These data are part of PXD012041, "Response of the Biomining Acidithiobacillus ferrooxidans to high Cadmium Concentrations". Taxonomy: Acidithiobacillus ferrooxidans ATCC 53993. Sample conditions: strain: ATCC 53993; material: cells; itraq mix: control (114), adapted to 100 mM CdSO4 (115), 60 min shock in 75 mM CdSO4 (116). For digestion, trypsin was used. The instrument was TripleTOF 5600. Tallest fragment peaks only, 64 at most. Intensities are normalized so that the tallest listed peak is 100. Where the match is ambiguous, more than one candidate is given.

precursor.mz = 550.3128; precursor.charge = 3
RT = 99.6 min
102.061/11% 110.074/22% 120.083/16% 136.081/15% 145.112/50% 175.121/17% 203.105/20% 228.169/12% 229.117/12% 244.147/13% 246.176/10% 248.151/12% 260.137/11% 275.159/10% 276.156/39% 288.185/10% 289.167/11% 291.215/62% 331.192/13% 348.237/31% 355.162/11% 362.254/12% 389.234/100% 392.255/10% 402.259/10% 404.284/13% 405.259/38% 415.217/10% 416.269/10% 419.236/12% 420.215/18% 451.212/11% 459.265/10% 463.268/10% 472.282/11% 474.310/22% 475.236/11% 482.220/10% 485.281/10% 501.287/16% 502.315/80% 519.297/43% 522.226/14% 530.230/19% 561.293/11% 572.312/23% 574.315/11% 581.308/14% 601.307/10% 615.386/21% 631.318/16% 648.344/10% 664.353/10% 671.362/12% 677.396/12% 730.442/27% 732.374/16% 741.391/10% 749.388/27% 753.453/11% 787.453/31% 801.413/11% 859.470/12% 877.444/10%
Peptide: (itraq4)-MIIIDGITENGGK(itraq4) [firm]
Elemental formula: C66[13C]6H125N17[15N]2O22S; Monoisotopic mass: 1647.9109 Da; Mass error: +3.4 ppm; Matched intensity: 42%; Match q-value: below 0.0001; Source protein: DUF3579 domain-containing protein (DN052_06015, A0A2W1KTB3); Organism: Acidithiobacillus ferrooxidans; Precursor neutral mass: 1647.917 Da
Annotation: [(389.234, "b2"), (502.315, "b3"), (291.215, "y1"), (519.297, "y4"), (405.259, "y3"), (787.453, "b6"), (348.237, "y2"), (730.442, "b5"), (749.388, "y6"), (732.374, "y6-NH3"), (631.318, "y5-NH3"), (248.151, "a1"), (229.117, "int ID"), (574.315, "y10^2"), (648.344, "y5")]